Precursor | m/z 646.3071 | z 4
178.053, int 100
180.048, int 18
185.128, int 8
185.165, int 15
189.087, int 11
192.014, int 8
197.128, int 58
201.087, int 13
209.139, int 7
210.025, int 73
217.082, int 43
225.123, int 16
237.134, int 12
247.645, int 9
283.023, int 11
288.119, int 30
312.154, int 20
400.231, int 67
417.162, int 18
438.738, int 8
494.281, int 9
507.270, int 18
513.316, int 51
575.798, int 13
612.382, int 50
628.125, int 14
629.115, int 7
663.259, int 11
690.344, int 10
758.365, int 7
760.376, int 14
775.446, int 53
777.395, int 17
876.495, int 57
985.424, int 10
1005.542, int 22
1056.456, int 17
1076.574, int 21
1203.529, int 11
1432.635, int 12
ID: [-17.0265]-QLSSDGEREAFTQHHVPADRYR
Certainty: fairly high, 90%
Modified residues: cyclisation to pyroglutamate on the N-terminus; Monoisotopic mass: 2581.2058 Da; Mass error: -2.5 ppm; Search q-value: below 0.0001; From protein: Uncharacterized protein (LtaPh_2719700, A0A640KKQ5); Location: 196-217; Organism: Leishmania tarentolae
Assigned peaks: 494.281 y3 +RYR, 247.645 y3(2+), 777.395 y6 +PAD, 438.738 y7(2+) +V, 507.270 y8(2+) +H, 575.798 y9(2+) +H, 690.344 y11(2+) +TQ, 225.123 b2 +[-17.0265]-QL, 312.154 b3 +S, 985.424 b9, 1056.456 b10 +A, 1203.529 b11 +F, 1432.635 b13 +TQ, 760.376 y6-NH3, 197.128 a2
Probably mixed in: TDAETYVLPQR (2+, m/z 646.83): 217.082 b2, 288.119 b3, 400.231 y3, 417.162 b4, 513.316 y4, 612.382 y5, 775.446 y6, 876.495 y7, 1005.542 y8, 1076.574 y9

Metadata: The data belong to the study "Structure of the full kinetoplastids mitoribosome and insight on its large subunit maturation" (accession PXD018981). Species listed for the study: Leishmania tarentolae and Trypanosoma cruzi cruzi. Digested with trypsin. Note that the instrument was Q Exactive.